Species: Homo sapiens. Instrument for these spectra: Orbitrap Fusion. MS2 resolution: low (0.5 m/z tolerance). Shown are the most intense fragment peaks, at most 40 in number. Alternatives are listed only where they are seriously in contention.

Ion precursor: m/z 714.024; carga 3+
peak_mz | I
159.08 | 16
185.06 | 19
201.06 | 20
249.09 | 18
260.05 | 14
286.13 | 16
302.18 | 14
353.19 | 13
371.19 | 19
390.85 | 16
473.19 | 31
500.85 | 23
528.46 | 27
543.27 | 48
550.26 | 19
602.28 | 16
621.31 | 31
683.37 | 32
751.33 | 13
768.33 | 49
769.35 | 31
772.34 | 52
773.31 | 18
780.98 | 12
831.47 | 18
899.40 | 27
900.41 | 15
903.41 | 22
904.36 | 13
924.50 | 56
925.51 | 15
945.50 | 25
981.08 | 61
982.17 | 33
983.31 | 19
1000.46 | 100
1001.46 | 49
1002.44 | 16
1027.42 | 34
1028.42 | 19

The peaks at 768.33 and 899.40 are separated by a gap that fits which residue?
Spacing 131.07 -> methionine (M), residue mass 131.04.

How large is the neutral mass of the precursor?
With 1.00728 as the proton mass, (m/z − 1.00728) × 3 = 2139.050 Da.

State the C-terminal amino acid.
K (lysine).

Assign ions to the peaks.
{"302.18": "y2 +FK[+8.0142]", "473.19": "y4 +GN", "602.28": "y5 +E", "772.34": "y7 +GL", "903.41": "y8 +M", "1000.46": "y9 +P", "500.85": "y9++", "831.47": "y15++", "550.26": "b5", "768.33": "b7 +AF", "899.40": "b8 +M", "1027.42": "b9 +Q", "621.31": "b6 or y11++", "751.33": "b7-NH3 or y13-H2O++", "769.35": "b7 isotope", "773.31": "y7 isotope", "900.41": "b8 isotope", "904.36": "y8 isotope", "1001.46": "y9 isotope", "1028.42": "b9 isotope"}

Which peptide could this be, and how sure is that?
LNHNAAFMQIPMGLEGNFK[+8.0142]
Confidence in the match: confident, 99%
Runners-up: none